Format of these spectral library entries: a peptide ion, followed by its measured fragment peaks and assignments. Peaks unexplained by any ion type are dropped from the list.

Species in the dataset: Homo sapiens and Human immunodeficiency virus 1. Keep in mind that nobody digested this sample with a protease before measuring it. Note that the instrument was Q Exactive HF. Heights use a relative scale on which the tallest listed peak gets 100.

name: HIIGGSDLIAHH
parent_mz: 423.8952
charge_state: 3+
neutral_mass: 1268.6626
moz: [88.0387,110.0715,156.0767,199.1803,209.1033,223.1554,227.1756,251.1505,275.1251,293.1357,322.1874,346.2238,364.1729,364.2344,421.2558,477.2570,478.2773,547.2987,565.3089,590.3408,662.3254,680.3356,793.4199]
height: [16.4,73.8,92.0,11.4,28.8,39.6,8.0,44.6,32.6,15.6,30.7,15.6,55.4,18.5,10.0,61.2,13.5,16.1,10.8,15.6,8.5,100.0,30.7]
assignment: ["immonium D","immonium H","y1+","int II-CO","int AH","a2+","int II","b2+","y2-H2O+","y2+","int IAH","b3-H2O+","y3+","b3+","b4+","y4+","b5+","b6-H2O+","b6+","y5+","b7-H2O+","b7+","b8+"]
Confidence: 0.99

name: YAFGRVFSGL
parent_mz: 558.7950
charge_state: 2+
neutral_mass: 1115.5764
moz: [86.0964,120.0809,132.1019,136.0757,145.0610,171.1128,189.1234,191.1181,207.1129,219.1132,235.1079,276.1556,595.2991,666.3724,694.3668,735.4152,813.4407,841.4355,882.4833,928.4683,953.5208,985.4895]
height: [46.0,36.3,18.4,100.0,4.2,2.8,16.5,3.5,87.5,3.0,40.6,6.1,5.8,4.3,7.9,33.1,6.2,7.9,87.4,4.8,25.3,6.2]
assignment: ["immonium L/I","immonium F","y1+","immonium Y","int SG","y2-H2O+","y2+","int AF-CO","a2+","int AF","b2+","y3+","b5+","a6+","b6+","y7+","a7+","b7+","y8+","b8+","y9+","b9+"]
Confidence: 0.99

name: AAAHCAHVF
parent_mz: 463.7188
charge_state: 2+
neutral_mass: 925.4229
moz: [143.0818,166.0863,265.1545,525.2246,576.2601,634.2885,662.2833,713.3195,733.3559,761.3515,784.3564,855.3961,926.4298]
height: [7.8,22.7,9.4,10.6,7.2,39.6,100.0,20.3,11.0,15.5,19.1,7.3,25.7]
assignment: ["b2+","y1+","y2+","b6+","y5+","a7+","b7+","y6+","a8+","b8+","y7+","y8+","prec+"]
Confidence: 0.99

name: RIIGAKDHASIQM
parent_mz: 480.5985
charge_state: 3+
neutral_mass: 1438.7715
moz: [101.0711,104.0530,110.0715,150.0584,209.1033,260.1063,261.0904,383.2766,440.2979,511.3345,891.5143,944.5418,962.5524,1021.5907,1031.5737,1049.5842,1134.6731,1144.6572,1162.6680,1262.7312,1290.7266]
height: [19.8,18.0,15.6,48.4,5.7,17.6,20.2,5.5,5.0,8.3,22.4,5.1,32.4,10.2,56.1,100.0,56.8,47.2,82.5,5.3,40.9]
assignment: ["immonium Q","immonium M","immonium H","y1+","int HA","y2-H2O+","y2-NH3+","b3+","b4+","b5+","b8+","b9-H2O+","b9+","a10+","b10-H2O+","b10+","a11+","b11-H2O+","b11+","a12+","b12+"]
Confidence: 0.99